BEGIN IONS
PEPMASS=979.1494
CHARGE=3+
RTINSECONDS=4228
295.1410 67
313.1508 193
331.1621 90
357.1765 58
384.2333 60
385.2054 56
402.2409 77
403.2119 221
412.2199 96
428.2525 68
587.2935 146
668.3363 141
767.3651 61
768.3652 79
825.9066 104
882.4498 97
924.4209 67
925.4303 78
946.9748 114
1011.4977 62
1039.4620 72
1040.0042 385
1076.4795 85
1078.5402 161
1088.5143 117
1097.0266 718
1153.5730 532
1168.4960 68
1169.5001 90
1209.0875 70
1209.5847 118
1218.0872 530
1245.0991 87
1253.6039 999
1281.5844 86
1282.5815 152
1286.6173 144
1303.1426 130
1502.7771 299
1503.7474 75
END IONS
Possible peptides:
* VGSSVAEINGEEISIDEFRQEVETAAR	90%
Formula: C123H199N35O48
Monoisotopic mass: 2934.4207 Da
Precursor mass error: +1.9 ppm
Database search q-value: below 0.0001
Order not shown by the fragments: V1-S4, S14-D16, E17-R27
What each peak is: y22 2+ (1253.6039), y19 2+ (1097.0266), y20 2+ (1153.5730), y21 2+ (1218.0872), y18 2+ (1040.0042), b4-H2O (313.1508), y11 2+ (668.3363), y23 2+ (1303.1426), y21-NH3 2+ (1209.5847), y19-NH3 2+ (1088.5143), y16 2+ (946.9748), y14 2+ (825.9066), y15 2+ (882.4498), b5-H2O (412.2199), b4 (331.1621), y22-NH3 2+ (1245.0991), y21-H2O 2+ (1209.0875), y17 2+ (1011.4977), EIN internal (357.1765)

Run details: Organism of origin: Maribacter sp. MAR_2009_72. Proteolysis: trypsin. Instrument: Q Exactive HF (fragmentation by HCD).